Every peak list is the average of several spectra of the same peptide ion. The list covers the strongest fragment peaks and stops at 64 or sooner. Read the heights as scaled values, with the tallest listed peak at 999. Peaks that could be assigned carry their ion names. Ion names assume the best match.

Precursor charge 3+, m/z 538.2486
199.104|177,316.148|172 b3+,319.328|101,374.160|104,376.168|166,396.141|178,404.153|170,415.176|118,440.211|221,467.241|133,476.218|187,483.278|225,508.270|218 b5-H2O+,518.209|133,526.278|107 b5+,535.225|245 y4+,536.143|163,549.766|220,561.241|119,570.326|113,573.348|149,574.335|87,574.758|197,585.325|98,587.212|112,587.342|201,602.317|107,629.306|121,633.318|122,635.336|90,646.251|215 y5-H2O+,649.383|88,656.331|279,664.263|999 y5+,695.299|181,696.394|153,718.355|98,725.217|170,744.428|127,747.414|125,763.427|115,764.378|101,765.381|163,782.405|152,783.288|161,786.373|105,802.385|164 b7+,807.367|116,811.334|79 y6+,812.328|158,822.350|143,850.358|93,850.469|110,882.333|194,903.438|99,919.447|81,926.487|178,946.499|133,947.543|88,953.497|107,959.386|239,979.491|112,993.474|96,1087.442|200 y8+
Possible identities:
* SIDLPEFFEDNMR, 90%
Formula: C71H105N17O24S
Calculated monoisotopic mass: 1611.7239 Da
Cleavages seen: 5 of 12
Order not shown by the fragments: S1-D3, L4-P5, E6-F7, D10-R13

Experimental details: The sample was sourced from Zea mays. Peptide fragmentation: CID.